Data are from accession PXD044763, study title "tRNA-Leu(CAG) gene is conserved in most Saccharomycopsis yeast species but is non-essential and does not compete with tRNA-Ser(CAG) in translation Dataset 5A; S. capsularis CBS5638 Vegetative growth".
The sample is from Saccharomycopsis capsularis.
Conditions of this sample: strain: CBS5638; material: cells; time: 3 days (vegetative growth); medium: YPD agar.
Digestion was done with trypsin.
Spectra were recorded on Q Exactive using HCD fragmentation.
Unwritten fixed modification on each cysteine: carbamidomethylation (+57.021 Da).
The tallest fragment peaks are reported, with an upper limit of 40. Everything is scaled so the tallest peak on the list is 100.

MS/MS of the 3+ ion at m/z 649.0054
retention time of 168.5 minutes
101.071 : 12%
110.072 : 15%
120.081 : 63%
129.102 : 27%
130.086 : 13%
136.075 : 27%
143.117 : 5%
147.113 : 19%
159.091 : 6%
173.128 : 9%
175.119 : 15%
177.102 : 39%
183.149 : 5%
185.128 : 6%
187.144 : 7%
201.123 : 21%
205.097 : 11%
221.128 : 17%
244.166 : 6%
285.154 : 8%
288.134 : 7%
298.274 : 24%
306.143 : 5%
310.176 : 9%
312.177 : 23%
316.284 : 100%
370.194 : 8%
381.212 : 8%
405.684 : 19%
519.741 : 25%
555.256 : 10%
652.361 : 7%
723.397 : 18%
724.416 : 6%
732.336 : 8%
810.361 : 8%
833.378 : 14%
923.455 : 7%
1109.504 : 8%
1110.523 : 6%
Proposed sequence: VGQLFQDLDALAGTIAYK with a sodium ion in place of a proton (+21.982 Da); the site is not settled (prob. 0.90)
From protein: HotDog ACOT-type domain-containing protein (DASC09_026820, A0AAV5QL57)
Residues: 132-149
Precursor neutral mass: 1943.994 Da
Ions assigned: 101.071 Q immonium; 120.081 F immonium; 129.102 a2; 130.086 y1-NH3; 136.075 Y immonium; 147.113 y1; 285.154 b3; 310.176 y2; 381.212 y3; 652.361 y6; 723.397 y7; 810.361 b7; 923.455 b8; 1109.504 b10